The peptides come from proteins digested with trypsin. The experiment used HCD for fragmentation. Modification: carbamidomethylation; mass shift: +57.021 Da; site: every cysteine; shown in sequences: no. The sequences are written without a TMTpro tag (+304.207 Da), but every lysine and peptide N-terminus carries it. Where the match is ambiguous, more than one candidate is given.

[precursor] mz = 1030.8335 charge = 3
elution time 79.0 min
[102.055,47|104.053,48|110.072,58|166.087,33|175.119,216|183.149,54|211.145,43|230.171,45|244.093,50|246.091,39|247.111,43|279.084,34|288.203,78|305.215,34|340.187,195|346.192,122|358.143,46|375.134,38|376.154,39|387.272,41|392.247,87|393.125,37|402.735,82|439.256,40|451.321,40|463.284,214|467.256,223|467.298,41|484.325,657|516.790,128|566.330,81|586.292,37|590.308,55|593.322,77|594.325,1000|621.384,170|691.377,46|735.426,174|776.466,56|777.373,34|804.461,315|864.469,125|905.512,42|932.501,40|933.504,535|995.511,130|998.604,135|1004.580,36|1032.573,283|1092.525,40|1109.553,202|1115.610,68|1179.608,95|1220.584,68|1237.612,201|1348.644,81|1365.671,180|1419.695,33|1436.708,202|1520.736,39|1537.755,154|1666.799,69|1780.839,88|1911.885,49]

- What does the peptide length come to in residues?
  The peptide has 24 residues.

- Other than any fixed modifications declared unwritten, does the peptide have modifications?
  Yes, list oxidation on M8.

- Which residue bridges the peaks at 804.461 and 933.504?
  The interval measures 129.043 and matches glutamate (E), residue mass 129.043.

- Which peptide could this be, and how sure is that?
  SAMPIEVM(+15.99)MNETAQQNMENHPVIR [confident, 99%]

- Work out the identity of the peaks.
  102.06 → E immonium
104.05 → M immonium
110.07 → H immonium
175.12 → y1
183.15 → internal-PI-28
211.15 → internal-PI
244.09 → internal-NE
246.09 → internal-MN
247.11 → internal-VM(+15.99)
279.08 → internal-M(+15.99)M
288.20 → y2
305.22 → intact tag
340.19 → internal-PIE
358.14 → internal-EVM(+15.99)-18
375.13 → internal-MNE
376.15 → internal-EVM(+15.99)
387.27 → y3
392.25 → b1
393.13 → internal-M(+15.99)MN
439.26 → internal-PIEV
463.28 → b2
467.30 → y4-17
484.33 → y4
566.33 → a3
586.29 → internal-PIEVM(+15.99)
594.33 → b3
621.38 → y5
691.38 → b4
735.43 → y6
776.47 → a5
804.46 → b5
864.47 → y7
905.51 → a6
933.50 → b6
995.51 → y8
1004.58 → a7
1032.57 → b7
1092.53 → y9-17
1109.55 → y9
1115.61 → b8-64
1179.61 → b8
1220.58 → y10-17
1237.61 → y10
1348.64 → y11-17
1365.67 → y11
1436.71 → y12
1520.74 → y13-17
1537.76 → y13
1666.80 → y14
1780.84 → y15
1911.89 → y16

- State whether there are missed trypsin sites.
  No missed cleavages.

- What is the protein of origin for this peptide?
  Cleavage stimulation factor subunit 1 (CSTF1, Q05048, Homo sapiens), residues 144 to 167.

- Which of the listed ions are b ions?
  b1, b2, b3, b4, b5, b6, b7 and b8.

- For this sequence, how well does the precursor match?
  The error is +1.9 ppm relative to the theoretical m/z of 1030.8315.